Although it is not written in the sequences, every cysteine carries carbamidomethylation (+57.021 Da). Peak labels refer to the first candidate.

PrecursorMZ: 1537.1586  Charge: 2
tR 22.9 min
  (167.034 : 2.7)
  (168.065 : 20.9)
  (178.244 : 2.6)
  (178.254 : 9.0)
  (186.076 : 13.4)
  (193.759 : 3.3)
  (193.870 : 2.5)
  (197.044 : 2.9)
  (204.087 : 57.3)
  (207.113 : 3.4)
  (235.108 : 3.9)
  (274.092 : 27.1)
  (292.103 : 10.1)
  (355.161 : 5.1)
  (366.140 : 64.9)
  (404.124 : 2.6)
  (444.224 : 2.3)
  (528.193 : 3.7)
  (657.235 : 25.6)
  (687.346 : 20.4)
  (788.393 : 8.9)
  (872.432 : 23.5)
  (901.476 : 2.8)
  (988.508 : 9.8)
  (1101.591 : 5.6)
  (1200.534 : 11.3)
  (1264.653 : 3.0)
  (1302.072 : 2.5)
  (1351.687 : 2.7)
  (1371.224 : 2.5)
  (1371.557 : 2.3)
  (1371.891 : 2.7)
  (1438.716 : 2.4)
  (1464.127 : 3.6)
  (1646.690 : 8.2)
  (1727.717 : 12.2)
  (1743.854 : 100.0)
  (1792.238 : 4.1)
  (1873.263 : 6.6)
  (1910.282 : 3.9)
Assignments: none made
What it could be: no reliable match

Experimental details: The sample comes from Homo sapiens. Digestion enzyme: trypsin. Fragment spectra were generated by HCD and measured on Orbitrap Fusion Lumos.